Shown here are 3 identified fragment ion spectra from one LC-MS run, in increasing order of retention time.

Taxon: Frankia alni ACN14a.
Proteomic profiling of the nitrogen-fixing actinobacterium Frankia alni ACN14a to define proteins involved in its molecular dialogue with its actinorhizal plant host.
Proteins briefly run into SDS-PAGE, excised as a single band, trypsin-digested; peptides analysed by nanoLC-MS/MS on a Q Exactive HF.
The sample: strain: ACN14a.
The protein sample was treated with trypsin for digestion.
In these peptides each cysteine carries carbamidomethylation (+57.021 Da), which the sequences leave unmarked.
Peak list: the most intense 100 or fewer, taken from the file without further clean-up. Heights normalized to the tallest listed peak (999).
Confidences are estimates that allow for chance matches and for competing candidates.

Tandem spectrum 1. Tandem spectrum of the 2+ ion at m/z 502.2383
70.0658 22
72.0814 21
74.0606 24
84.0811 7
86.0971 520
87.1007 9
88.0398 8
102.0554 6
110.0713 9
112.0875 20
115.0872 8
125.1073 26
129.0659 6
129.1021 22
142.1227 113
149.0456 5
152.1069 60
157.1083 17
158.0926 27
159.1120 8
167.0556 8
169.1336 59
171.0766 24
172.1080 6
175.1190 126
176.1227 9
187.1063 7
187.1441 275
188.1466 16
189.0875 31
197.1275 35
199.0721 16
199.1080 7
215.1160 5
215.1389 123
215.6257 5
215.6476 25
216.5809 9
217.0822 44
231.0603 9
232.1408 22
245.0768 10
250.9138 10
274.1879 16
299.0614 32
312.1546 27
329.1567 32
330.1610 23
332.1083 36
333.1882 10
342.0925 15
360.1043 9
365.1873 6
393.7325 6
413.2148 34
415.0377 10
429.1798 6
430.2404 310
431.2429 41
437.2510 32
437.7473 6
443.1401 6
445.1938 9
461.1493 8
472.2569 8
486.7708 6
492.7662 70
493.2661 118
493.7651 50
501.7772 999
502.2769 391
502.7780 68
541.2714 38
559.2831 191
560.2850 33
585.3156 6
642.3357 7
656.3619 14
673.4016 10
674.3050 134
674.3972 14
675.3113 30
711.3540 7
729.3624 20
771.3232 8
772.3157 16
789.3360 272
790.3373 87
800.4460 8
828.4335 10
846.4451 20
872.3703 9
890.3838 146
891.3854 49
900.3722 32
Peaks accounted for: 70.0658 -> P immonium, 74.0606 -> T immonium, 86.0971 -> L/I immonium, 87.1007 -> L/I immonium M+1, 88.0398 -> D immonium, 102.0554 -> E immonium, 112.0875 -> R-NH3 immonium, 157.1083 -> y(1)-H2O, 158.0926 -> y(1)-NH3, 175.1190 -> y(1), 176.1227 -> y(1) M+1, 187.1441 -> a(2), 188.1466 -> a(2) M+1, 189.0875 -> internal-TD-CO, 197.1275 -> b(2)-H2O, 199.0721 -> internal-TD-H2O, 199.1080 -> internal-PT, 215.1160 -> y(2)-NH3, 215.1389 -> b(2), 215.6257 -> y(4)^2, 217.0822 -> internal-TD, 231.0603 -> internal-DD, 232.1408 -> y(2), 245.0768 -> internal-DE, 312.1546 -> b(3)-H2O, 332.1083 -> internal-TDD, 333.1882 -> y(3), 342.0925 -> internal-DDE-H2O, 360.1043 -> internal-DDE, 413.2148 -> y(4)-NH3, 430.2404 -> y(4), 431.2429 -> y(4) M+1, 445.1938 -> b(4), 461.1493 -> internal-TDDE, 541.2714 -> y(5)-H2O, 559.2831 -> y(5), 560.2850 -> y(5) M+1, 674.3050 -> y(6), 675.3113 -> y(6) M+1, 771.3232 -> y(7)-H2O, 772.3157 -> y(7)-NH3, 789.3360 -> y(7), 790.3373 -> y(7) M+1, 872.3703 -> y(8)-H2O, 890.3838 -> y(8), 891.3854 -> y(8) M+1
Proposed sequence: LTDDEPTGR 99%

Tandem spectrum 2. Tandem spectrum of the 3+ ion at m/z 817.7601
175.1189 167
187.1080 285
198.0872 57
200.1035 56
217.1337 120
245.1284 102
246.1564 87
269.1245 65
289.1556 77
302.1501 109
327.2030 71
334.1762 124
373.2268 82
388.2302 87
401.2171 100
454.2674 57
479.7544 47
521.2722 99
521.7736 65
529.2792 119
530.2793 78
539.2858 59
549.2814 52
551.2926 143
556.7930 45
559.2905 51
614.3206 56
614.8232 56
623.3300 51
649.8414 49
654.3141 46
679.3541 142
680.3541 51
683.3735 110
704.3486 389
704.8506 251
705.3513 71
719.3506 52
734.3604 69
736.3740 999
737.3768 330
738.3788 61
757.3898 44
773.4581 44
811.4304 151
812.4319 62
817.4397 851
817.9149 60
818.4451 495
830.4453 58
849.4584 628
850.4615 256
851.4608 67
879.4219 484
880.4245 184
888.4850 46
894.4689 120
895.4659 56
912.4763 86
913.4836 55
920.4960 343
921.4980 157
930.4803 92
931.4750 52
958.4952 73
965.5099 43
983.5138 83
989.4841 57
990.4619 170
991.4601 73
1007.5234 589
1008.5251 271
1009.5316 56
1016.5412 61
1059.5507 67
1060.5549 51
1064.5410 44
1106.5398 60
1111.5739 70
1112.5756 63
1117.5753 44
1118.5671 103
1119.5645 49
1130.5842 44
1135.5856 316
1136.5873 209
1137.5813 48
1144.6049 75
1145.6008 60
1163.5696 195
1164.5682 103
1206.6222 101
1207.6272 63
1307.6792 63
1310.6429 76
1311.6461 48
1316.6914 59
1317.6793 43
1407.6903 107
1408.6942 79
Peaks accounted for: 175.1189 -> y(1), 187.1080 -> b(2), 200.1035 -> internal-AQ, 217.1337 -> internal-FP-CO, 245.1284 -> internal-FP, 327.2030 -> internal-PTK, 334.1762 -> b(3), 388.2302 -> y(3), 551.2926 -> y(4), 559.2905 -> y(10)-H2O^2, 614.3206 -> b(12)-H2O^2, 614.8232 -> b(12)-H2O^2 M+1, 623.3300 -> b(12)^2, 649.8414 -> b(13)-H2O^2, 679.3541 -> y(5), 680.3541 -> y(5) M+1, 719.3506 -> y(6)-NH3, 736.3740 -> y(6), 737.3768 -> y(6) M+1, 738.3788 -> y(6) M+2, 757.3898 -> b(15)-H2O^2, 773.4581 -> b(7), 849.4584 -> y(7), 850.4615 -> y(7) M+1, 851.4608 -> y(7) M+2, 888.4850 -> b(8), 920.4960 -> y(8), 921.4980 -> y(8) M+1, 1007.5234 -> y(9), 1008.5251 -> y(9) M+1, 1009.5316 -> y(9) M+2, 1016.5412 -> b(10), 1059.5507 -> y(20)^2, 1117.5753 -> y(10)-H2O, 1118.5671 -> y(10)-NH3, 1119.5645 -> y(10)-NH3 M+1, 1135.5856 -> y(10), 1136.5873 -> y(10) M+1, 1137.5813 -> y(10) M+2, 1144.6049 -> b(11), 1145.6008 -> b(11) M+1, 1206.6222 -> y(11), 1207.6272 -> y(11) M+1, 1307.6792 -> y(12), 1316.6914 -> b(13)
Proposed sequence: SVFPTKLDGAQTAQSAIGQYNVR 99%

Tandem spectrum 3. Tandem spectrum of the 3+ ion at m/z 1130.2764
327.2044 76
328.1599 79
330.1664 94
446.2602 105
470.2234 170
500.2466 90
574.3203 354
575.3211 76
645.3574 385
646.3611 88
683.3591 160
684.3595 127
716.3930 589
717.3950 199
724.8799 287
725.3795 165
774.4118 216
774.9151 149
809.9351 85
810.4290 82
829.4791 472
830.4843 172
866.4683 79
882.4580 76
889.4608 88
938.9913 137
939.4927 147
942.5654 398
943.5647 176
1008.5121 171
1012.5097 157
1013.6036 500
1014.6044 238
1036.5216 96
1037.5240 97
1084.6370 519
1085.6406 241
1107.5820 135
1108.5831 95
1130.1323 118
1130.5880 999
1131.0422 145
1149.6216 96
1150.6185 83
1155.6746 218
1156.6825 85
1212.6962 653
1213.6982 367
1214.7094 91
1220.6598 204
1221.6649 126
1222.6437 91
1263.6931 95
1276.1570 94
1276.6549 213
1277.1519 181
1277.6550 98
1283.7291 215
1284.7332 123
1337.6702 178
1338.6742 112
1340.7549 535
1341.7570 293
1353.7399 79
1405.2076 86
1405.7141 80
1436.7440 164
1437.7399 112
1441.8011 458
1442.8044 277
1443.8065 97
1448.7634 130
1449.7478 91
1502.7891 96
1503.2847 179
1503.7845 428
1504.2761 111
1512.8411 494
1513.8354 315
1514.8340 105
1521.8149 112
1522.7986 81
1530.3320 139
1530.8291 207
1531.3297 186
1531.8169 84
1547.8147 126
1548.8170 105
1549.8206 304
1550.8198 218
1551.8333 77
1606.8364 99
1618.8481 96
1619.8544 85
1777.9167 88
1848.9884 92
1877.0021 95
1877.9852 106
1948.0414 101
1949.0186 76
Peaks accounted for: 327.2044 -> internal-VIGG, 328.1599 -> internal-GGNV, 330.1664 -> b(3), 446.2602 -> y(4), 470.2234 -> internal-PTGVD, 574.3203 -> y(6), 575.3211 -> y(6) M+1, 645.3574 -> y(7), 646.3611 -> y(7) M+1, 716.3930 -> y(8), 717.3950 -> y(8) M+1, 829.4791 -> y(9), 830.4843 -> y(9) M+1, 889.4608 -> b(18)^2, 938.9913 -> b(19)^2, 939.4927 -> b(19)^2 M+1, 942.5654 -> y(10), 943.5647 -> y(10) M+1, 1012.5097 -> b(10), 1013.6036 -> y(11), 1014.6044 -> y(11) M+1, 1084.6370 -> y(12), 1085.6406 -> y(12) M+1, 1155.6746 -> y(13), 1156.6825 -> y(13) M+1, 1212.6962 -> y(14), 1213.6982 -> y(14) M+1, 1214.7094 -> y(14) M+2, 1222.6437 -> b(12), 1283.7291 -> y(15), 1284.7332 -> y(15) M+1, 1337.6702 -> b(13), 1338.6742 -> b(13) M+1, 1340.7549 -> y(16), 1341.7570 -> y(16) M+1, 1436.7440 -> b(14), 1437.7399 -> b(14) M+1, 1441.8011 -> y(17), 1442.8044 -> y(17) M+1, 1443.8065 -> y(17) M+2, 1512.8411 -> y(18), 1513.8354 -> y(18) M+1, 1514.8340 -> y(18) M+2, 1521.8149 -> y(34)-NH3^2, 1530.3320 -> y(34)^2, 1530.8291 -> y(34)^2 M+1, 1531.3297 -> y(34)^2 M+2, 1549.8206 -> b(15), 1550.8198 -> b(15) M+1, 1551.8333 -> b(15) M+2, 1606.8364 -> b(16), 1777.9167 -> b(18), 1848.9884 -> a(19), 1877.0021 -> b(19), 1948.0414 -> b(20)
Proposed sequence: TDIPTGVDGRPLDVIGGNVATGAGAAALIAAGADAIK 99%